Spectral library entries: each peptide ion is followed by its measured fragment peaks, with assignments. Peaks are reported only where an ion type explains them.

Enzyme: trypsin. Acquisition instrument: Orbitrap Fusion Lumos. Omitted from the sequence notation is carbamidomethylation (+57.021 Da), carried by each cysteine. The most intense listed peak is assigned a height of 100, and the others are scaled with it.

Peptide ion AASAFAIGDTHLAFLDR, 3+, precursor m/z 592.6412
(157.134, 5) (internal-AI-CO)
(159.076, 5) (internal-AS)
(175.119, 13) (y1)
(185.128, 2) (internal-AI)
(191.118, 7) (internal-AF-CO)
(212.103, 15) (b3-H2O)
(219.113, 12) (internal-AF)
(230.114, 8) (b3)
(251.150, 2) (internal-HL)
(273.119, 1) (y2-NH3)
(283.140, 9) (b4-H2O)
(286.140, 3) (internal-IGD)
(288.136, 3) (internal-SAF-H2O)
(290.149, 7) (y2)
(301.152, 2) (b4)
(306.146, 12) (internal-SAF)
(352.198, 2) (internal-THL)
(357.180, 1) (internal-AIGD)
(377.183, 9) (internal-ASAF)
(403.229, 4) (y3)
(411.162, 4) (internal-GDTH)
(430.210, 3) (b5-H2O)
(448.220, 3) (b5)
(501.248, 1) (b6-H2O)
(550.299, 13) (y4)
(614.327, 2) (b7-H2O)
(621.336, 43) (y5)
(729.378, 2) (y13-H2O(2+))
(734.420, 39) (y6)
(871.478, 35) (y7)
(972.523, 39) (y8)
(1087.560, 16) (y9)
(1126.558, 9) (y10-H2O)
(1144.574, 100) (y10)
(1239.643, 5) (y11-H2O)
(1257.656, 62) (y11)
(1328.694, 50) (y12)
(1475.765, 19) (y13)
(1546.814, 3) (y14)
(1633.834, 4) (y15)
Chance of being right: 99%

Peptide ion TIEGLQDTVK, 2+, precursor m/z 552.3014
(129.102, 7) (y1-H2O)
(130.086, 3) (y1-NH3)
(147.113, 7) (y1)
(183.113, 1) (internal-TV-H2O)
(187.144, 100) (a2)
(197.128, 2) (b2-H2O)
(201.124, 1) (internal-TV)
(215.139, 18) (b2)
(243.135, 1) (internal-IE)
(244.093, 4) (internal-QD)
(246.182, 2) (y2)
(299.173, 2) (internal-GLQ)
(327.131, 2) (internal-QDT-H2O)
(344.184, 1) (b3)
(345.142, 1) (internal-QDT)
(347.230, 6) (y3)
(383.193, 1) (b4-H2O)
(414.201, 2) (internal-GLQD)
(428.213, 2) (internal-EGLQ)
(462.257, 8) (y4)
(572.300, 1) (y5-H2O)
(573.289, 3) (y5-NH3)
(590.315, 7) (y5)
(703.399, 4) (y6)
(760.418, 31) (y7)
(871.453, 21) (y8-H2O)
(889.463, 81) (y8)
Chance of being right: 99%

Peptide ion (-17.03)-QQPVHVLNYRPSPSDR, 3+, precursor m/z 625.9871
(175.119, 7) (y1)
(209.140, 2) (internal-VH-CO)
(212.103, 2) (a2)
(237.135, 3) (internal-VH)
(240.098, 3) (b2)
(309.156, 1) (a3)
(334.189, 2) (internal-PVH)
(337.152, 3) (b3)
(474.232, 1) (y4)
(545.283, 2) (a5)
(573.279, 6) (b5)
(658.318, 11) (y6)
(672.346, 2) (b6)
(785.428, 1) (b7)
(797.391, 1) (y7-NH3)
(960.453, 1) (y8-NH3)
(977.480, 2) (y8)
(1074.495, 3) (y9-NH3)
(1187.581, 4) (y10-NH3)
(1204.606, 34) (y10)
(1218.640, 1) (b10)
(1286.641, 2) (y11-NH3)
(1303.675, 48) (y11)
(1423.714, 7) (y12-NH3)
(1440.735, 100) (y12)
(1539.801, 18) (y13)
(1618.835, 2) (y14-H2O)
(1636.855, 61) (y14)
(1701.835, 4) (b15)
(1747.897, 3) (y15-NH3)
(1875.948, 55) (precursor)
Chance of being right: 99%

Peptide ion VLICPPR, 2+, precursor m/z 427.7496
(112.087, 1) (immonium R-NH3)
(133.043, 3) (immonium C(cam))
(158.093, 1) (y1-NH3)
(175.119, 12) (y1)
(185.165, 44) (a2)
(199.181, 8) (internal-LI-CO)
(213.160, 26) (b2)
(227.176, 2) (internal-LI)
(246.127, 2) (internal-IC-CO)
(255.145, 5) (y2-NH3)
(272.173, 5) (y2)
(274.123, 7) (internal-IC)
(351.215, 3) (y3-H2O)
(352.199, 19) (y3-NH3)
(355.144, 1) (internal-CPP)
(369.225, 48) (y3)
(511.244, 4) (y4-H2O)
(512.233, 5) (y4-NH3)
(529.255, 76) (y4)
(642.340, 100) (y5)
(755.423, 26) (y6)
Chance of being right: 99%

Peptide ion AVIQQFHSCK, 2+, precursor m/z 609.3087
(120.080, 18) (immonium F)
(129.102, 59) (y1-H2O)
(130.086, 13) (y1-NH3)
(143.118, 47) (a2)
(147.112, 35) (y1)
(171.113, 29) (b2)
(284.195, 6) (b3)
(289.132, 7) (y2-H2O)
(307.142, 12) (y2)
(394.176, 24) (y3)
(458.708, 11) (y7-H2O(2+))
(531.233, 24) (y4)
(678.301, 38) (y5)
(788.341, 15) (y6-H2O)
(789.328, 24) (y6-NH3)
(806.355, 29) (y6)
(916.401, 19) (y7-H2O)
(917.395, 100) (y7-NH3)
(934.410, 32) (y7)
(1047.506, 59) (y8)
Chance of being right: 99%